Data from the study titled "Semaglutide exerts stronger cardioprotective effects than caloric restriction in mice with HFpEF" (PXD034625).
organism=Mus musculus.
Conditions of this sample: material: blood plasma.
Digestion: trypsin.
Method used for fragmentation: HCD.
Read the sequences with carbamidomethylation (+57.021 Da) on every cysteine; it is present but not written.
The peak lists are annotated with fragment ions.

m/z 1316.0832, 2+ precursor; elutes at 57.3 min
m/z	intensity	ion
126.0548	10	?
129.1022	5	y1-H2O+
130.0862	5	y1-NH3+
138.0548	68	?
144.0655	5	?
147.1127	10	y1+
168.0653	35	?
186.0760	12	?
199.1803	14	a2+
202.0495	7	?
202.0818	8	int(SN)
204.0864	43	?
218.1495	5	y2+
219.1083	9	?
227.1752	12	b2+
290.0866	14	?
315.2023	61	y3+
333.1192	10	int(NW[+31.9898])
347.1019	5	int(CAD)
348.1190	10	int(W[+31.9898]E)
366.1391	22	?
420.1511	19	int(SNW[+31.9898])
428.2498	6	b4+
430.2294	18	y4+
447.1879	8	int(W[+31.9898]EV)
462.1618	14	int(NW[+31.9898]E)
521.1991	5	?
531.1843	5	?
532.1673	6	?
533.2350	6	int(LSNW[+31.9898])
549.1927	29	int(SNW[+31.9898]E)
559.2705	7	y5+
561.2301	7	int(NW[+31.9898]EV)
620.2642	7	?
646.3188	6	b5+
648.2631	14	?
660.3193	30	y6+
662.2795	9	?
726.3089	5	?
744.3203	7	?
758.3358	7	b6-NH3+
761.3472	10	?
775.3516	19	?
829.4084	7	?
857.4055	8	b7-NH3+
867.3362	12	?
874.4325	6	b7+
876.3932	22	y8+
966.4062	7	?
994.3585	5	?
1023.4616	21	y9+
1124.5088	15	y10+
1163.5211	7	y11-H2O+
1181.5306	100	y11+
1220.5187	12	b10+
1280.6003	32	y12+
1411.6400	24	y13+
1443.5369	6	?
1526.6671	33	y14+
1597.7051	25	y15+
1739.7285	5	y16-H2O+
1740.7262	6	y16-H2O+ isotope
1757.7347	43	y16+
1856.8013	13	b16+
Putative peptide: LLSNW[+31.9898]EVCADMVGTFTDTEDPAK (high)
Monoisotopic mass: 2630.1516 Da
Precursor mass error: +0.1 ppm
Explained intensity: 66%
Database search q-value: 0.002
From protein: Retinol-binding protein 4 (Rbp4, Q00724)
Neutral mass: 2630.152 Da